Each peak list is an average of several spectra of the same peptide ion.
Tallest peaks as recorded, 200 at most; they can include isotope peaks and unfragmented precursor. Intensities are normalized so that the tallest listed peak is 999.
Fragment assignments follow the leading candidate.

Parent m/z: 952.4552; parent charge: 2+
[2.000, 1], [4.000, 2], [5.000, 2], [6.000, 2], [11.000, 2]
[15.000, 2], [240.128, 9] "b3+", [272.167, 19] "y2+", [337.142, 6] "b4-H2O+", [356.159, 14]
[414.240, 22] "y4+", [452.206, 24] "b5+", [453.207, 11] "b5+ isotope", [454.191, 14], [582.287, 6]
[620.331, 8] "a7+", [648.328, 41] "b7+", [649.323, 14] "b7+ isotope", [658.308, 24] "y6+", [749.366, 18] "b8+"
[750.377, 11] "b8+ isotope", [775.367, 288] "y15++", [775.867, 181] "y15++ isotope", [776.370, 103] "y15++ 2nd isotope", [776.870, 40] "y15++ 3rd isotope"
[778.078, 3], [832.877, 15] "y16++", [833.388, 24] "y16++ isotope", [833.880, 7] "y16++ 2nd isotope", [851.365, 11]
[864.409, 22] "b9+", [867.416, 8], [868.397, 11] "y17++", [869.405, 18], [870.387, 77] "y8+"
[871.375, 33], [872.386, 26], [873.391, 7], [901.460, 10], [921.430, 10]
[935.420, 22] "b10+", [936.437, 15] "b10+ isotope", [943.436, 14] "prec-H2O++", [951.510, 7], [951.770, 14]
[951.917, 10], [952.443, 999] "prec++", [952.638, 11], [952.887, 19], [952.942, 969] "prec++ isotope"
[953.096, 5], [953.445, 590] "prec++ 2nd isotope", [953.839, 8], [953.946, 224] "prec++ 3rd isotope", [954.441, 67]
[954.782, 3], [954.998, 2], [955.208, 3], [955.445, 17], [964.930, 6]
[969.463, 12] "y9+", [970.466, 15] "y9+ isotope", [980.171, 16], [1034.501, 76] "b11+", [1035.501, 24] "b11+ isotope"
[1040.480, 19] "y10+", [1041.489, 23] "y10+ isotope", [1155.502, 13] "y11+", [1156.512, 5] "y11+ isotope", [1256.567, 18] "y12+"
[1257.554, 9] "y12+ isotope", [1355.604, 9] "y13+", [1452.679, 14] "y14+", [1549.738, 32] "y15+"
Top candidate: PAADPPVTDAVPDEDAAPR
Assignment confidence: 0.99
Mods: none; Chemical formula: C81H126N22O31; Theoretical neutral mass: 1902.8959 Da; Intensity explained: 92%

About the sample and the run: Species of origin: Zea mays. Fragmentation used: CID.